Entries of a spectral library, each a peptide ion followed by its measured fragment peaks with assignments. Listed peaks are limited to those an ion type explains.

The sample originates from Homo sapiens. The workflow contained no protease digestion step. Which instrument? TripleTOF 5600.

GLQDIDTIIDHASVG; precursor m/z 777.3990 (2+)
101.071,46 = imm. Q
110.071,30 = imm. H
143.118,54 = a2+
171.114,32 = b2+
299.172,28 = b3+
324.135,17 = internal DHA
357.174,23 = internal LQD
366.179,21 = internal IDH
397.179,16 = b4-NH3+
414.192,45 = b4+
470.230,26 = y5+
470.256,25 = internal LQDI
499.295,19 = a5+
527.275,19 = b5+
585.261,24 = y6+
698.344,26 = y7+
912.482,19 = y9+
1009.519,21 = y10-H2O+
1027.516,100 = y10+
1140.588,26 = y11+
1255.625,35 = y12+
1379.708,19 = b13+
Match confidence: 0.99